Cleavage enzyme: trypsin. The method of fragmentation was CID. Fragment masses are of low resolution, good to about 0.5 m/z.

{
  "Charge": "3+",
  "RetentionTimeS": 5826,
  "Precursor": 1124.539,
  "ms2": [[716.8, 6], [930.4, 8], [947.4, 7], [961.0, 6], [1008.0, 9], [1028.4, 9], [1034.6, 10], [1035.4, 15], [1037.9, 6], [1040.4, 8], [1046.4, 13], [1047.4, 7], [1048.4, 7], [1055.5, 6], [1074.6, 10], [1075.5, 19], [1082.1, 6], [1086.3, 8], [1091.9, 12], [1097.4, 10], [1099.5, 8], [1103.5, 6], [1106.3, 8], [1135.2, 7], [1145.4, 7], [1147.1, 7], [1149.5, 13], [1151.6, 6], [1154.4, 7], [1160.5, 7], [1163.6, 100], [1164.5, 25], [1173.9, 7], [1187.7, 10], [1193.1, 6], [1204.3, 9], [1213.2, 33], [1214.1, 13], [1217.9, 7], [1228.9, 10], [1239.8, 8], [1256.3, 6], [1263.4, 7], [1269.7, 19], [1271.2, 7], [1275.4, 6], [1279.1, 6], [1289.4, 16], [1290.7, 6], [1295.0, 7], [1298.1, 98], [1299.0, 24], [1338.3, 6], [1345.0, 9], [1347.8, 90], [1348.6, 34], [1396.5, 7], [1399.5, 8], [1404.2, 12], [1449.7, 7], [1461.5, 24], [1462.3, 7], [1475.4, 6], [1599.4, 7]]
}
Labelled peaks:
y20++	1091.9
y21++	1135.2
y22++	1163.6
y23++	1213.2
y24++	1269.7
y25++	1298.1
y26++	1347.8
y27++	1404.2
y28++	1461.5
b9	947.4
b10	1046.4
b11	1103.5
b22++	1151.6
b23-H2O++	1193.1
b20++ or b10-H2O	1028.4
b10 isotope	1047.4
Assignment: SSYLNIVGLVGSIDNDFCGTDMTIGTDSALHR
Conf.: 0.90
Other candidates: n/a
Share of listed intensity explained: 50%
Backbone bonds with an ion: 10 of 31
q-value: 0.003
Measured neutral mass: 3370.595 Da
Order not shown by the fragments: S1-L4, I13-M22, T23-R32